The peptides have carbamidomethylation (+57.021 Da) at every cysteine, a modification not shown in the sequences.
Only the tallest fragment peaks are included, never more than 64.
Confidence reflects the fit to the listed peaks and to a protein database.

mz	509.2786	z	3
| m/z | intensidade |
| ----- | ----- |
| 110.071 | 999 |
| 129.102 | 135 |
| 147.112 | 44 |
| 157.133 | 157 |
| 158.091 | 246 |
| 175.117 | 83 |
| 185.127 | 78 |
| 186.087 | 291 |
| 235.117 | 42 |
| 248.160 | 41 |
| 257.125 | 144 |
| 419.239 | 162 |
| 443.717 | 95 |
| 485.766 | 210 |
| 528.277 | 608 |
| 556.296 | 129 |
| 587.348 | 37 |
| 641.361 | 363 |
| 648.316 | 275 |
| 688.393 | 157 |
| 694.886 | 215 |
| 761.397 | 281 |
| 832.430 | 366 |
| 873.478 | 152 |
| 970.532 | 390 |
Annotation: 110.071 -> immonium H, 157.133 -> internal-AL-CO, 158.091 -> y1-NH3+, 175.117 -> y1+, 185.127 -> internal-AL, 186.087 -> internal-GQ, 235.117 -> b2+, 419.239 -> b4+, 485.766 -> y9++, 556.296 -> b5+, 587.348 -> y5+, 688.393 -> y6+, 694.886 -> y13++, 873.478 -> y8+, 970.532 -> y9+
Peptide call: HPALHPGQTAVIER, 0.99
Elemental formula: C67H108N22O19
Intensity explained: 59%
Precursor neutral mass: 1524.814 Da

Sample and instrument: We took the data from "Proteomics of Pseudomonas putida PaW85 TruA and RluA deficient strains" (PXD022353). Organism: Pseudomonas putida KT2440. Experimental condition: strain: PaW85 (KT2440 isogenic); material: whole cells; genotype: rluA deletion; medium: M9 glucose + casamino acids; time: mid-log phase. Protease used: trypsin. The measurements were made on LTQ Orbitrap XL.